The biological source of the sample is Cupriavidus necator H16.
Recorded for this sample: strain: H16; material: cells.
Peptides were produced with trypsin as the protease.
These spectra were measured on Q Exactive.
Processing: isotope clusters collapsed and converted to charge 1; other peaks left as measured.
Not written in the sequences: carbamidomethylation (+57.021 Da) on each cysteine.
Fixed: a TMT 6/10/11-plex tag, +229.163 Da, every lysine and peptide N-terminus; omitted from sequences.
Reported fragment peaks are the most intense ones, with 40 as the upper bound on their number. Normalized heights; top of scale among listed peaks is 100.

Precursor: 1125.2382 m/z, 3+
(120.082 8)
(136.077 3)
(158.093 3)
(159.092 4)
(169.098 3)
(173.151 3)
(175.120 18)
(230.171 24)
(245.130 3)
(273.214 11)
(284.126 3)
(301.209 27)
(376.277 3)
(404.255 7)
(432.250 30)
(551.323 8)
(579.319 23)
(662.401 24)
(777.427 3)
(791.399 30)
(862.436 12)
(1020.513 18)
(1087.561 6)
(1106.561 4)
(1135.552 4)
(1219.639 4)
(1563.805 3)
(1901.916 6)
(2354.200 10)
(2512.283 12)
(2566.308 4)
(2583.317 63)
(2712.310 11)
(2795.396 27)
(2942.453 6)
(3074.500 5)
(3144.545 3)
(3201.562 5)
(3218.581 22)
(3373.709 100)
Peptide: AMFPDAPFIPRPGQINAWDNEDFVAAVR
Certainty: probable, 90%
Also possible: nothing close
Mods: only the fixed ones | Calculated mass: 3372.6917 Da | Precursor error: +0.3 ppm | Backbone bonds with an ion: 13 of 27 | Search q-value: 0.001 | Protein's organism: Cupriavidus necator | Order taken from the database: P4-D5, P7-F8, P10-R11, P12-W18, N20-E21, F23-V27
Assigned peaks:
(120.082 8) [imm F]
(136.077 3) [?]
(158.093 3) [y1-17]
(159.092 4) [imm W]
(169.098 3) [int AP]
(173.151 3) [?]
(175.120 18) [y1]
(230.171 24) [intact tag]
(245.130 3) [int FP]
(273.214 11) [a1]
(284.126 3) [int PDA]
(301.209 27) [b1]
(376.277 3) [?]
(404.255 7) [a2]
(432.250 30) [b2]
(551.323 8) [a3]
(579.319 23) [b3]
(662.401 24) [y6]
(777.427 3) [y7]
(791.399 30) [b5]
(862.436 12) [b6]
(1020.513 18) [y9]
(1087.561 6) [?]
(1106.561 4) [b8]
(1135.552 4) [y10]
(1219.639 4) [b9]
(1563.805 3) [?]
(1901.916 6) [y17]
(2354.200 10) [b19]
(2512.283 12) [y22]
(2566.308 4) [y23-17]
(2583.317 63) [y23]
(2712.310 11) [b22]
(2795.396 27) [y25]
(2942.453 6) [y26]
(3074.500 5) [?]
(3144.545 3) [?]
(3201.562 5) [?]
(3218.581 22) [?]
(3373.709 100) [precursor]